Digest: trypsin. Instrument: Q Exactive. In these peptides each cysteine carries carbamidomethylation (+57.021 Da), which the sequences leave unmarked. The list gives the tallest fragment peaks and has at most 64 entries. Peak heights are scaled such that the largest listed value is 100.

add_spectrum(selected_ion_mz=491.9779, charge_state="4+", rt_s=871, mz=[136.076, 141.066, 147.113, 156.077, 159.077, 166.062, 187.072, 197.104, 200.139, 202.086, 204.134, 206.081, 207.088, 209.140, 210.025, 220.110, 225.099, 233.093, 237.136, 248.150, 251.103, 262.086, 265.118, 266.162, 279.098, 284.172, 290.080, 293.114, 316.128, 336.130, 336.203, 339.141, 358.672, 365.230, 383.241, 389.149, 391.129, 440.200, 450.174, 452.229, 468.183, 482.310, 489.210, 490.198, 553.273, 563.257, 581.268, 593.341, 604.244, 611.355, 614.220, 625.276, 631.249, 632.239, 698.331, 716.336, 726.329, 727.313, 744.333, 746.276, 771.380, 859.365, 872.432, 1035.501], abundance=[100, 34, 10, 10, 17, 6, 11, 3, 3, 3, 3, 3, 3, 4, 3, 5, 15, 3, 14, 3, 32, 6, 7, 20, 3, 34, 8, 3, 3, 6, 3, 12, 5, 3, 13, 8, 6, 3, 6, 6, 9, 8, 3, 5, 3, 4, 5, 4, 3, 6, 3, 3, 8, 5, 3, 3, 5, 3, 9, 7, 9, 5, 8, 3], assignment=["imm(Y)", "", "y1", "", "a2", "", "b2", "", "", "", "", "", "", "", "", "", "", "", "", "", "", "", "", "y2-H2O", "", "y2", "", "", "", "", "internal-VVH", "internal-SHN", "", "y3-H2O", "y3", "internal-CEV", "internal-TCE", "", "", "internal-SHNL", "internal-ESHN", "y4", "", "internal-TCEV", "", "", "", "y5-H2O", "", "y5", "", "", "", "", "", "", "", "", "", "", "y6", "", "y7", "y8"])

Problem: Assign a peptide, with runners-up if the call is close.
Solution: ADYESHNLYTCEVVHK [secure]